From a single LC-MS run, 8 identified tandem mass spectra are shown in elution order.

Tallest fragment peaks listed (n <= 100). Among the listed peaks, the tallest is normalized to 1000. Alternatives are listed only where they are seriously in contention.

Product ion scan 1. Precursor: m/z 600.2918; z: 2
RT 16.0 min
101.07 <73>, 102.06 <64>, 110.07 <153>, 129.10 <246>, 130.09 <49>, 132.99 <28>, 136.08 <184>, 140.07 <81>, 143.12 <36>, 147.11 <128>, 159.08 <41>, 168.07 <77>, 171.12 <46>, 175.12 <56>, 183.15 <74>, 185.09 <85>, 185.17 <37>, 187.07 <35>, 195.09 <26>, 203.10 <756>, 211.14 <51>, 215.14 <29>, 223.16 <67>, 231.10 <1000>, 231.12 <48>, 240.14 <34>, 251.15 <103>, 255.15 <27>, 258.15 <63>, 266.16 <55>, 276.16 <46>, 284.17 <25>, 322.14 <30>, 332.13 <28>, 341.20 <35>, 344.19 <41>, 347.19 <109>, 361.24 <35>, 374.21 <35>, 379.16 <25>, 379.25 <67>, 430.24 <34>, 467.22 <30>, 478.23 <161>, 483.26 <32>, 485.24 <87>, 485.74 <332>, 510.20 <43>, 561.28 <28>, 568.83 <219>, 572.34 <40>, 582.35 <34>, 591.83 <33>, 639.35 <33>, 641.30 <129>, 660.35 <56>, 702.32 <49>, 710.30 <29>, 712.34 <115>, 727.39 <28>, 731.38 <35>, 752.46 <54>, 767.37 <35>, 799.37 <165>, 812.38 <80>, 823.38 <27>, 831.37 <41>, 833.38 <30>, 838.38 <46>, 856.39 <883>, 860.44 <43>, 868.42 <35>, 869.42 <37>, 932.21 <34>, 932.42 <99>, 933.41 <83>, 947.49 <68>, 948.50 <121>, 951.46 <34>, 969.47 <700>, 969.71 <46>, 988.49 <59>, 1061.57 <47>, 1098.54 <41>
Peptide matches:
1. TEIGSAYMAEK - 99%
Share of listed intensity explained: 61%; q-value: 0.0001; Measured neutral mass: 1198.569 Da; Stretches of unproven order: T1-E2
Fragment annotation:
- imm E, 102.06
- y1-H2O, 129.10
- y1-NH3, 130.09
- imm Y, 136.08
- int(IG-CO), 143.12
- y1, 147.11
- int(SA), 159.08
- int(IG), 171.12
- a2, 203.10
- b2, 231.10
- y2-H2O, 258.15
- y2, 276.16
- int(SAY), 322.14
- int(MAE), 332.13
- b3, 344.19
- y3, 347.19
- int(GSAY), 379.16
- y4, 478.23
- y9^2, 485.24
- y5, 641.30
- y6, 712.34
- y7, 799.37
- y8-H2O, 838.38
- y8, 856.39
- y9-H2O, 951.46
- y9, 969.47
Likely co-fragmented peptide: KHIPIYLTEDM[Oxidation]VGHK (3+), giving b2 266.16, y2 284.17, y3 341.20, b3 379.25, y6 702.32, y7 831.37, y8 932.42

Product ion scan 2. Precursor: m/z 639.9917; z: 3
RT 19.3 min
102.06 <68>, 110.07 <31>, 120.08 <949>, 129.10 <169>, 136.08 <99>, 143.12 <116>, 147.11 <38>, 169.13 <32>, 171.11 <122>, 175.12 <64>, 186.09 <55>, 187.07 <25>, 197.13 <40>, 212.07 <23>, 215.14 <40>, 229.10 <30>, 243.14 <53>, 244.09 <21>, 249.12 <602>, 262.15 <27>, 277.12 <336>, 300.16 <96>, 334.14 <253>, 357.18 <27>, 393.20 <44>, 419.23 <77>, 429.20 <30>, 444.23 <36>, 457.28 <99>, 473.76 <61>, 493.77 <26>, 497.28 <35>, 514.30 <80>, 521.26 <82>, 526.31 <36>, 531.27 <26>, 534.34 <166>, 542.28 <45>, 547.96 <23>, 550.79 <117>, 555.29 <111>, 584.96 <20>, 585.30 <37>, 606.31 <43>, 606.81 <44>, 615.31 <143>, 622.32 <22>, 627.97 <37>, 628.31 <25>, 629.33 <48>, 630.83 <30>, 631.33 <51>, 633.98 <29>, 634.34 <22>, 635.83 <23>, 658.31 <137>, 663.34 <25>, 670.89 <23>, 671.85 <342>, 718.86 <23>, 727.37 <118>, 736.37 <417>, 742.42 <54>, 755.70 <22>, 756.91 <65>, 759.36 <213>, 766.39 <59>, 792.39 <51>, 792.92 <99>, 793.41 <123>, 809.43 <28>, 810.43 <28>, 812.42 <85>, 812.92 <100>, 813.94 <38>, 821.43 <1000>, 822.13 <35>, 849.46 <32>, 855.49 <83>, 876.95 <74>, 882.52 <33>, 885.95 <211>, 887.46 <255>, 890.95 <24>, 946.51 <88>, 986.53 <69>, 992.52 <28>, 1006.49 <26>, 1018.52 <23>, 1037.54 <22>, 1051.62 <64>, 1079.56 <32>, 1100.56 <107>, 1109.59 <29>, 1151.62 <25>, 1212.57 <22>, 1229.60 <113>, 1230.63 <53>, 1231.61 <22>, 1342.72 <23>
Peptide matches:
1. FEGLEIENVKTHQMSR - 99%
Share of listed intensity explained: 72%; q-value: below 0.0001; Measured neutral mass: 1916.953 Da; Stretches of unproven order: none
Fragment annotation:
- imm E, 102.06
- imm H, 110.07
- imm F, 120.08
- int(GL-CO), 143.12
- int(GL), 171.11
- y1, 175.12
- int(EG), 187.07
- int(LE-CO), 215.14
- int(LE), 243.14
- int(EN), 244.09
- a2, 249.12
- y2, 262.15
- b2, 277.12
- int(EGL), 300.16
- b3, 334.14
- int(IEN), 357.18
- y3, 393.20
- int(EGLE), 429.20
- y7^2, 444.23
- y8^2, 493.77
- y4, 521.26
- y9-NH3^2, 542.28
- y9^2, 550.79
- y10-H2O^2, 606.31
- y10-H2O^2 M+1, 606.81
- y10^2, 615.31
- b11-NH3^2, 622.32
- b11^2, 630.83
- parent-H2O^3, 633.98
- y5, 658.31
- y11-NH3^2, 663.34
- y11^2, 671.85
- y12-H2O^2, 727.37
- y12^2, 736.37
- y6, 759.36
- y13^2, 792.92
- y14-H2O^2, 812.42
- y14-NH3^2, 812.92
- y14^2, 821.43
- y15-H2O^2, 876.95
- y15^2, 885.95
- y7, 887.46
- y8, 986.53
- y9, 1100.56
- y10, 1229.60
Likely co-fragmented peptide: NNPVLIGDPGVGK (2+), giving y1 147.11, b2 229.10, y5 457.28, y7 629.33, y8 742.42, y11 1051.62

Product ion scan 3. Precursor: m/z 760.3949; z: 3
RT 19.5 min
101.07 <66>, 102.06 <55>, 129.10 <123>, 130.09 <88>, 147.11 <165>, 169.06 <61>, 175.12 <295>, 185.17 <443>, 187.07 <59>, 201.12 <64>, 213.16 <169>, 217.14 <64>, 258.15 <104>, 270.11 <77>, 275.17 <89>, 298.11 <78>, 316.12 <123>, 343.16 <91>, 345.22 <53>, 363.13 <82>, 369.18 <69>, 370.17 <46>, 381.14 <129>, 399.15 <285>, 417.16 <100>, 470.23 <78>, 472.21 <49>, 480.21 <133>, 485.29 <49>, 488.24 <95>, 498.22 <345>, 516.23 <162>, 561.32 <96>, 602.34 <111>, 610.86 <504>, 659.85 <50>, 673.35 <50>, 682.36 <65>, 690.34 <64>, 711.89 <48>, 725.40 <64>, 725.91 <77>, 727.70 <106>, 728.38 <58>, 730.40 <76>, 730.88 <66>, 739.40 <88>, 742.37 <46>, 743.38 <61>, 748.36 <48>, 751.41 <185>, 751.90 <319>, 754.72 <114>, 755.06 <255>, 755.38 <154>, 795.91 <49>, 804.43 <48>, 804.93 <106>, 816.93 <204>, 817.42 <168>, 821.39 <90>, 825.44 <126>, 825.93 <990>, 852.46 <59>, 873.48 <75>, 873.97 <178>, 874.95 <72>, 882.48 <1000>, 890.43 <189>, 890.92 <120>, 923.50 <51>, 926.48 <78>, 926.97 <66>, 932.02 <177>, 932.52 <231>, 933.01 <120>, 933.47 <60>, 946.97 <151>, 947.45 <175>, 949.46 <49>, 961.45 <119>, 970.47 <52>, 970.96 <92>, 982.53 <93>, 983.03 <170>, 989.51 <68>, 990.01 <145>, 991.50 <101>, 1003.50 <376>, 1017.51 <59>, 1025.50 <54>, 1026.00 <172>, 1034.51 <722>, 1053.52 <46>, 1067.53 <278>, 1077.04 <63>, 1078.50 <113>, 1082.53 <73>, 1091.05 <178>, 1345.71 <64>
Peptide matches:
1. EGETVIMPSDVPHSLEARRR - 90%
Share of listed intensity explained: 52%; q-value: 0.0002; Measured neutral mass: 2278.163 Da; Stretches of unproven order: E1-G2, M7-P8, S9-D10, P12-R19
Fragment annotation:
- a1, 102.06
- b2-H2O, 169.06
- y1, 175.12
- int(VI-CO), 185.17
- b2, 187.07
- int(TV), 201.12
- int(VI), 213.16
- b3-H2O, 298.11
- b3, 316.12
- b4-H2O, 399.15
- b4, 417.16
- a5, 488.24
- b5-H2O, 498.22
- b5, 516.23
- y9^2, 561.32
- y10-NH3^2, 602.34
- y10^2, 610.86
- y11-NH3^2, 659.85
- y12^2, 711.89
- y13-H2O^2, 751.41
- y13-NH3^2, 751.90
- parent-NH3^3, 754.72
- parent-NH3^3 M+1, 755.06
- y14-H2O^2, 816.93
- y14-NH3^2, 817.42
- y14^2, 825.93
- y15-H2O^2, 873.48
- y15-NH3^2, 873.97
- y15^2, 882.48
- y16-NH3^2, 923.50
- y16^2, 932.02
- y16^2 M+1, 932.52
- y17^2, 982.53
- y17^2 M+1, 983.03

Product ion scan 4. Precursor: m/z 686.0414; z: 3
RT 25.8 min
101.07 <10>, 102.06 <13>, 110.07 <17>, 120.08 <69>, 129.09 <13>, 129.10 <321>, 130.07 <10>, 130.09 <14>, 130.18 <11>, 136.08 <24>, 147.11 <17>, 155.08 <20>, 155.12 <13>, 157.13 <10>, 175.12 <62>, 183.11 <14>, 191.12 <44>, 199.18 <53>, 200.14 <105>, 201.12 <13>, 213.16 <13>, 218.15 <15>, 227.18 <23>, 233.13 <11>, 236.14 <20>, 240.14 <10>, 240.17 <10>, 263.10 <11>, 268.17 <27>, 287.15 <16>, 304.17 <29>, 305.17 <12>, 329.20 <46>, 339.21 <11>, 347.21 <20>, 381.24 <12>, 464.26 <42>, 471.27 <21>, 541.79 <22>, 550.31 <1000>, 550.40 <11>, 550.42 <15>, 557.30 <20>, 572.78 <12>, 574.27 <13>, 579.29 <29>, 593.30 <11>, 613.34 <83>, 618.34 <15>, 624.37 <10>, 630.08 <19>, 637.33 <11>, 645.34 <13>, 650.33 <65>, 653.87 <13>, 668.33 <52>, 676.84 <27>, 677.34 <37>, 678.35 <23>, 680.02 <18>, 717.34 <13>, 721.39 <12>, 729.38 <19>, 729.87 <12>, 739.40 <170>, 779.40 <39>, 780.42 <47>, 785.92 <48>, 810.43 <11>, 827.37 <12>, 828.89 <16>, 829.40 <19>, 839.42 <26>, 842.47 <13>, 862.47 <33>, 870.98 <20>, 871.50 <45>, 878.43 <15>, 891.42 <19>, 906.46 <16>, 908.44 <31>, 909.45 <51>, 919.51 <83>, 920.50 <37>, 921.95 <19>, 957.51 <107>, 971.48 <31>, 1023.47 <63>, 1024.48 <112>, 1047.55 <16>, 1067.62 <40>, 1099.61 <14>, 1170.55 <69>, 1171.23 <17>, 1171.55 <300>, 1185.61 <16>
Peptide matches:
1. FAPGILKDDPRVEQAMLR - 90%
Share of listed intensity explained: 39%; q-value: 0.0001; Measured neutral mass: 2055.102 Da; Stretches of unproven order: F1-A2, G4-I5, K7-D9, P10-E13, Q14-L17
Fragment annotation:
- imm Q, 101.07
- imm E, 102.06
- imm F, 120.08
- y1, 175.12
- a2, 191.12
- int(PGI), 268.17
- y9-NH3^2, 541.79
- y9^2, 550.31
- y16^3, 613.34
- y5, 618.34
- y12^2, 729.38
- y13^2, 785.92
- b15-H2O^2, 810.43
- y15-NH3^2, 862.47
- y15^2, 870.98
- y16^2, 919.51
- b9, 957.51
- y9, 1099.61
Likely co-fragmented peptide: AKFDETVDAAFR (2+), giving b2 200.14, b3 347.21, y4 464.26, y5 579.29, y6 678.35, y9 1023.47, y10 1170.55

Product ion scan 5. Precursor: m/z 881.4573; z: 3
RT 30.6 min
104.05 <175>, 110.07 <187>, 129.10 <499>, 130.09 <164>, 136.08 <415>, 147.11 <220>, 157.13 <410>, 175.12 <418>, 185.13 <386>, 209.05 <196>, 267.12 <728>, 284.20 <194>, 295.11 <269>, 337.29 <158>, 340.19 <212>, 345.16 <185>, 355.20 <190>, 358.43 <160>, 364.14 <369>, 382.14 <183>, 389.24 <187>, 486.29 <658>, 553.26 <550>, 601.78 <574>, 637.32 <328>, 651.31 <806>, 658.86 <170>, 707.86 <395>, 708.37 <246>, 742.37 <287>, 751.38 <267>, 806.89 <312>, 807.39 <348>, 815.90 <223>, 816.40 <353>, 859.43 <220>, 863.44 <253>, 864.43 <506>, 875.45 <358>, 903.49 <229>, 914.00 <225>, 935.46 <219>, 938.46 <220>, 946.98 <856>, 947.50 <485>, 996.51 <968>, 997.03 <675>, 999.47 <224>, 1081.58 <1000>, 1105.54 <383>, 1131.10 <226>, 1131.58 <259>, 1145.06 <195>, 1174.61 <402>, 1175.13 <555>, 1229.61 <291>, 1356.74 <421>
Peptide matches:
1. MYSVGIVGTGSYAPEKVLTNADLEK - 90%
Share of listed intensity explained: 43%; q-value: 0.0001; Measured neutral mass: 2641.350 Da; Stretches of unproven order: M1-Y2, G5-I6, G8-A13, P14-V17, L18-D22, L23-E24
Fragment annotation:
- imm M, 104.05
- y1-H2O, 129.10
- y1-NH3, 130.09
- imm Y, 136.08
- y1, 147.11
- a2, 267.12
- b2, 295.11
- b3-H2O, 364.14
- b3, 382.14
- y3, 389.24
- b6, 651.31
- y16-NH3^2, 859.43
- parent-H2O^3, 875.45
- y8, 903.49
- y18-NH3^2, 938.46
- y18^2, 946.98
- y19^2, 996.51
- y21^2, 1081.58
- y22^2, 1131.10
- y23^2, 1174.61
- y12, 1356.74

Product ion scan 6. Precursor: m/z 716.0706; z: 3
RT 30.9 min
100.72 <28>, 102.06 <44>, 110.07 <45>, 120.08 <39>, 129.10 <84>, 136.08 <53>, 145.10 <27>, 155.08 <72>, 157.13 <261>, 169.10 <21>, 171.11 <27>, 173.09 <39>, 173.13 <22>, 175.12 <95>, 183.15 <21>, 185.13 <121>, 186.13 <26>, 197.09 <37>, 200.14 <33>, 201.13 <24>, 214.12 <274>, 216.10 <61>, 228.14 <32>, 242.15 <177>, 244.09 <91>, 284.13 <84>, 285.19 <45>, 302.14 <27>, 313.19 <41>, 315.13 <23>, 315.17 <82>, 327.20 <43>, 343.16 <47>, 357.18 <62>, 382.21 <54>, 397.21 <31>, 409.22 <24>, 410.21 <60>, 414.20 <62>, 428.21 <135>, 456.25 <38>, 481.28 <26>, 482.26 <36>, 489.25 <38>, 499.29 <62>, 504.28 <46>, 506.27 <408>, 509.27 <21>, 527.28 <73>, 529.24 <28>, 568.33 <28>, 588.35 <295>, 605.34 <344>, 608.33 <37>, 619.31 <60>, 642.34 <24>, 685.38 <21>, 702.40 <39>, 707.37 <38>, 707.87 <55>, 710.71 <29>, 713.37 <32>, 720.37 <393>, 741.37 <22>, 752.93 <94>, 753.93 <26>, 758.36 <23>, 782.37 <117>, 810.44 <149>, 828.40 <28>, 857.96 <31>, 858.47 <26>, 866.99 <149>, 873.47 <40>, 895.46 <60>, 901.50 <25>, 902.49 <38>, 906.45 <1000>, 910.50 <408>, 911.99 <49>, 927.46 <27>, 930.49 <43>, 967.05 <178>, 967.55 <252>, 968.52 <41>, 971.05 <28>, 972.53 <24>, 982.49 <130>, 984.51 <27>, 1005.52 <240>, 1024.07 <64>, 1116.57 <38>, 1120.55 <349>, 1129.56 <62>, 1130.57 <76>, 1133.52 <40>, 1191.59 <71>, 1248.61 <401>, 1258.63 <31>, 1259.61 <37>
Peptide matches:
1. VNISLDTLDPLRYKEITR - 99%
Share of listed intensity explained: 26%; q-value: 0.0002; Measured neutral mass: 2145.190 Da; Stretches of unproven order: T7-D9, P10-T17
Fragment annotation:
- imm E, 102.06
- imm Y, 136.08
- y1, 175.12
- a2, 186.13
- b2-NH3, 197.09
- b2, 214.12
- int(NIS), 315.17
- b3, 327.20
- b4-NH3, 397.21
- y9^2, 588.35
- b6, 642.34
- y12^2, 752.93
- y13^2, 810.44
- y14-NH3^2, 858.47
- y14^2, 866.99
- y15-H2O^2, 901.50
- y15^2, 910.50
- y16^2, 967.05
- y16^2 M+1, 967.55
- y17^2, 1024.07
Likely co-fragmented peptide: ALGADVWDVPAYR (2+), giving b2 185.13, b3 242.15, b4 313.19, y3 409.22, y4 506.27, b6 527.28, y5 605.34, b7 713.37, y6 720.37, y7 906.45, y8 1005.52, y9 1120.55, y10 1191.59, y11 1248.61

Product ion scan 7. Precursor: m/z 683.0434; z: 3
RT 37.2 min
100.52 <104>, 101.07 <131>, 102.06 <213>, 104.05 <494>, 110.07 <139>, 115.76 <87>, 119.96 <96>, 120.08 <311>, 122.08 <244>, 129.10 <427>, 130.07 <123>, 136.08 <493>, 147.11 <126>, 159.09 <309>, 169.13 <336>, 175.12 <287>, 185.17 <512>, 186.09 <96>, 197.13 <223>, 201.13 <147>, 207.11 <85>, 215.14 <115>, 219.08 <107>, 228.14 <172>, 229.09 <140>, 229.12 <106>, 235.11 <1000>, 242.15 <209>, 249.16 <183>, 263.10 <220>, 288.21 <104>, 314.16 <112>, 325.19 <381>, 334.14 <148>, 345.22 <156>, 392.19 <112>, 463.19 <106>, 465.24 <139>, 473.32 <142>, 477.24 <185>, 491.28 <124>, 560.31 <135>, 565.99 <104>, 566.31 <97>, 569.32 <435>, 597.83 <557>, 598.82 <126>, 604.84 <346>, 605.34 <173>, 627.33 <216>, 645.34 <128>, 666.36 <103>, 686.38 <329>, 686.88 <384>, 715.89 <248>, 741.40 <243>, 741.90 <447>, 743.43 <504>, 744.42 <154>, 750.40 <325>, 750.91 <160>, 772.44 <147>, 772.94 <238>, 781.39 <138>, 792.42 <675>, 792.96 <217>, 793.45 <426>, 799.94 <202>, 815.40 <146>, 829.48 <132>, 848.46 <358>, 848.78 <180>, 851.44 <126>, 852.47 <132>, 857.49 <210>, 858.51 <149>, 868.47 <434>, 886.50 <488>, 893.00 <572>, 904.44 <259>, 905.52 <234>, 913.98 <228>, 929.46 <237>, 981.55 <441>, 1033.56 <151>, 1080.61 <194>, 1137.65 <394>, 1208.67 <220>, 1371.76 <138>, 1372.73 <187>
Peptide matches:
1. DFAEVPLRGEATLLTWTK - 90%
Share of listed intensity explained: 25%; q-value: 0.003; Measured neutral mass: 2046.108 Da; Stretches of unproven order: D1-F2, P6-R8, G9-T17
Fragment annotation:
- imm E, 102.06
- imm F, 120.08
- y1-H2O, 129.10
- y1, 147.11
- imm W, 159.09
- a2, 235.11
- b2, 263.10
- b3, 334.14
- b4, 463.19
- y10^2, 560.31
- y12-NH3^2, 686.38
- y12-NH3^2 M+1, 686.88
- y13^2, 743.43
- y14^2, 792.96
- y15^2, 857.49
- y16^2, 893.00
- y12-NH3, 1371.76
Likely co-fragmented peptide: VIDFGGWEMPVQYAGVIEEHKAVR (4+), giving y1 175.12, y3 345.22, y4 473.32, y7 868.47, y8 981.55, y10 1137.65

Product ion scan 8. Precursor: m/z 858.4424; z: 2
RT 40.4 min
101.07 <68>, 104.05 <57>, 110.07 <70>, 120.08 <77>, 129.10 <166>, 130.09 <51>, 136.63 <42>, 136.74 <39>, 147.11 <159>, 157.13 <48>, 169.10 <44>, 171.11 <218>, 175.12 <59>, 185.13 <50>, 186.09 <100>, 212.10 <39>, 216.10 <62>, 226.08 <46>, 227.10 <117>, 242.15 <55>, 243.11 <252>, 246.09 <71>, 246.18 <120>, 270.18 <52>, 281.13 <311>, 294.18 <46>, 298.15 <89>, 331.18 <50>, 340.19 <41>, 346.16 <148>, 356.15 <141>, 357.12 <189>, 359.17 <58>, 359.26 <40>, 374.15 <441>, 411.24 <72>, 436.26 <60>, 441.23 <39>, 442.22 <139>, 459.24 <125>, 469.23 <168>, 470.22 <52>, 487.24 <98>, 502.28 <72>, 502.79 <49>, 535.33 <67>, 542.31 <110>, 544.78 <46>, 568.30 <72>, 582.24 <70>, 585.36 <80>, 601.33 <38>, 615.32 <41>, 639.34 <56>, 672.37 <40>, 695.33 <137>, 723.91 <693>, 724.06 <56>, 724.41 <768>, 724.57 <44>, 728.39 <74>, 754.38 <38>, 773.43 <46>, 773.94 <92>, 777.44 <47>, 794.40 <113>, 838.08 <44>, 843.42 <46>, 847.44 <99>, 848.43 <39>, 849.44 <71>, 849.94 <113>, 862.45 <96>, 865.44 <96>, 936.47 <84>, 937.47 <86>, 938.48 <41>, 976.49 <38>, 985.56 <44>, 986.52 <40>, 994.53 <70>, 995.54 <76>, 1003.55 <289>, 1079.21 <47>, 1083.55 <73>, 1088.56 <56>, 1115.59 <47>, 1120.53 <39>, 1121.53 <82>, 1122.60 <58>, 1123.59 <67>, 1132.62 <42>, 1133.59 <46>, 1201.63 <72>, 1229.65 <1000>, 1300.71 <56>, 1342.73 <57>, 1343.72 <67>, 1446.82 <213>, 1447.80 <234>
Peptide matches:
1. QGGMIPEPEEIVAAFK - 99%
Share of listed intensity explained: 45%; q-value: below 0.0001; Measured neutral mass: 1714.870 Da; Stretches of unproven order: P6-E7, P8-E9, E10-I11
Fragment annotation:
- a1, 101.07
- imm M, 104.05
- imm F, 120.08
- y1-H2O, 129.10
- y1-NH3, 130.09
- y1, 147.11
- b2, 186.09
- b3-NH3, 226.08
- int(VAA), 242.15
- b3, 243.11
- int(GGM), 246.09
- y2, 294.18
- int(IPE), 340.19
- a4, 346.16
- b4-H2O, 356.15
- b4-NH3, 357.12
- b4, 374.15
- y4, 436.26
- a5, 459.24
- b5-H2O, 469.23
- b5, 487.24
- y9^2, 502.28
- y5, 535.33
- int(PEEIV), 568.30
- int(PEPEE), 582.24
- y11^2, 615.32
- int(PEEIVA), 639.34
- b7-H2O, 695.33
- y13-H2O^2, 728.39
- y7, 777.44
- y15^2, 794.40
- parent-H2O^2, 849.44
- parent-H2O^2 M+1, 849.94
- y9-NH3, 986.52
- y9, 1003.55
- y11, 1229.65
- y12, 1342.73

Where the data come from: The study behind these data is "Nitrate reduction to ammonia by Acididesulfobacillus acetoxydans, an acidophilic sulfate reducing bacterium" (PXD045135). The sample analysed here came from Acididesulfobacillus acetoxydans. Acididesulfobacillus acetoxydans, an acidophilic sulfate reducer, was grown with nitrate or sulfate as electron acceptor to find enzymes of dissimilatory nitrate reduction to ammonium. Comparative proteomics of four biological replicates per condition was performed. The sample: strain: DSM 29876; material: cells; medium: anoxic basal medium with glycerol and yeast extract; time: mid-exponential phase; treatment: nitrate as electron acceptor (20 mM nitrate). Proteins were digested with trypsin. How were the spectra acquired? On Orbitrap Exploris 480, using HCD.